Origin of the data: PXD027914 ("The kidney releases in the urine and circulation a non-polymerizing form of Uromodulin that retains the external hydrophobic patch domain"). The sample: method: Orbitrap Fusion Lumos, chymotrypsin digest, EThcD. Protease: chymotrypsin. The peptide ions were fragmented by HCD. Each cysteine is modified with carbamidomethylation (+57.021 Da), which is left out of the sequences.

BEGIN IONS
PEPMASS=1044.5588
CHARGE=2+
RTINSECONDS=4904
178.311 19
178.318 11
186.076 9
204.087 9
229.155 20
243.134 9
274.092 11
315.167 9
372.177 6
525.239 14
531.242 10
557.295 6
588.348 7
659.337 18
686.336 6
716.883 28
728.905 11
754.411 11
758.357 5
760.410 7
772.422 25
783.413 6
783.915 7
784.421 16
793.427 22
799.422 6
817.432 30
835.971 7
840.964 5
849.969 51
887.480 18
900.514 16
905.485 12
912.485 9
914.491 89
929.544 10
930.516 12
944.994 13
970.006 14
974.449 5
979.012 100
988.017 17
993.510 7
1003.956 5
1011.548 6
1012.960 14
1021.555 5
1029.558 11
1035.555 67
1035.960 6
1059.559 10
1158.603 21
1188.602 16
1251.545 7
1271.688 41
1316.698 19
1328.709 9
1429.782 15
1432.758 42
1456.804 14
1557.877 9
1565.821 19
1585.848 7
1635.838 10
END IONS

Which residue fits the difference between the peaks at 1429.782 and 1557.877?
Gap of 128.095 observed, consistent with residue mass 128.095 for lysine (K).

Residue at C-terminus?
Leucine or isoleucine, L/I.

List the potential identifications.
AKDSEKLKEEIGKELEEL
Reliability: 99%

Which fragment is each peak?
243.134 = y2-H2O+ | 315.167 = b3+ | 372.177 = y3-H2O+ | 531.242 = b5+ | 659.337 = b6+ | 728.905 = b13++ | 754.411 = b7-H2O+ | 760.410 = y6+ | 772.422 = b7+ | 784.421 = b14-H2O++ | 793.427 = b14++ | 799.422 = y7-H2O+ | 817.432 = y7+ | 840.964 = b15-H2O++ | 849.969 = b15++ | 887.480 = y15++ | 900.514 = b8+ | 905.485 = b16-H2O++ | 914.491 = b16++ | 930.516 = y8+ | 944.994 = y16++ | 970.006 = b17-H2O++ | 979.012 = b17++ | 1011.548 = b9-H2O+ | 1029.558 = b9+ | 1035.555 = prec-H2O++ | 1059.559 = y9+ | 1158.603 = b10+ | 1188.602 = y10+ | 1271.688 = b11+ | 1316.698 = y11+ | 1328.709 = b12+ | 1429.782 = y12+ | 1456.804 = b13+ | 1557.877 = y13+ | 1585.848 = b14+

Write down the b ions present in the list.
b3, b5, b6, b7, b8, b9, b10, b11, b12, b13, b14, b15, b16 and b17.

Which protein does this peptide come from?
Apolipoprotein A-IV (APOA4, P06727), residues 92 to 109.